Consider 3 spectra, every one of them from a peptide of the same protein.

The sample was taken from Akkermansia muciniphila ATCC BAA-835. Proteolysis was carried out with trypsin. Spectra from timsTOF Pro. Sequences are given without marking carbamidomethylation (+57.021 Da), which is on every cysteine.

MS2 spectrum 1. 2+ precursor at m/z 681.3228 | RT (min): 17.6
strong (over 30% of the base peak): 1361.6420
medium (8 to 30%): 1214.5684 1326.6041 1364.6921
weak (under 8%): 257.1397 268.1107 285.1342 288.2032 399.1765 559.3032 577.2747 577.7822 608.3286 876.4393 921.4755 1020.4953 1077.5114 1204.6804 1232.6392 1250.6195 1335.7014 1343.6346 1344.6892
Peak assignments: 1361.64 = precursor+; 1214.57 = y(12)+; 1077.51 = y(11)+; 288.20 = y(2)+; 285.13 = b(2)+; 876.44 = y(8)+; 1020.50 = y(10)+; 399.18 = b(4)+; 257.14 = a(2)+
Call: FHGGSGSELSDIR (confidence 99%)

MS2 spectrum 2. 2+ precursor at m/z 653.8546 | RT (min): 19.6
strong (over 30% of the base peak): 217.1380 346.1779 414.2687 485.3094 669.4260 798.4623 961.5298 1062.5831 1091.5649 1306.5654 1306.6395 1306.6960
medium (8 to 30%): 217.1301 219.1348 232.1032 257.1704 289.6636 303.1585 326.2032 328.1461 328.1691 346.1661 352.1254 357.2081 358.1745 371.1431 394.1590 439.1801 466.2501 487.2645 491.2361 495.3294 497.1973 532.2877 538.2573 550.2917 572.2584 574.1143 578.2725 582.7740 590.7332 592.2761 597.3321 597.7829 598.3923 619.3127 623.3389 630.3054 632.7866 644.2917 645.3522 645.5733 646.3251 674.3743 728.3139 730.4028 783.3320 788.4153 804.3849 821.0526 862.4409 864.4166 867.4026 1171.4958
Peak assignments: 485.31 = y(5)+; 414.27 = y(4)+; 798.46 = y(8)+; 1062.58 = y(10)+; 1306.70 = precursor+; 217.14 = a(2)+; 346.18 = b(3)+; 669.43 = y(7)+; 961.53 = y(9)+; 328.17 = b(3)-H2O+; 645.35 = precursor-NH3++; 598.39 = y(6)+; 394.16 = TYE internal; 804.38 = b(7)-H2O+; 491.24 = b(4)-H2O+
Call: LMTYEALAPLGK (confidence 99%)

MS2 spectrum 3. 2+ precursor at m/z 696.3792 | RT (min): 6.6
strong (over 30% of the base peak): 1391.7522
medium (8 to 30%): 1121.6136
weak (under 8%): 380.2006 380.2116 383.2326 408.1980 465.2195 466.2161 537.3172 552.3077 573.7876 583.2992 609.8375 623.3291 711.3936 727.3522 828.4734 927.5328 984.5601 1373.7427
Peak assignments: 1391.75 = precursor+; 1121.61 = y(10)+; 984.56 = y(9)+; 623.33 = b(12)++; 537.32 = y(5)+; 380.20 = a(4)+; 927.53 = y(8)+; 408.20 = b(4)+; 828.47 = y(7)+; 383.23 = y(3)+; 573.79 = b(11)++; 727.35 = b(7)+; 465.22 = b(5)+
Call: GNVHGVYKPGHVK (confidence 99%)

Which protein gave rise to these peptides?
Fructose-bisphosphate aldolase (Amuc_0721, B2UQ23).

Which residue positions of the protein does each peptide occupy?
LMTYEALAPLGK (190-201), GNVHGVYKPGHVK (209-221), FHGGSGSELSDIR (248-260).

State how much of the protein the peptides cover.
38 of 343 residues covered (11%).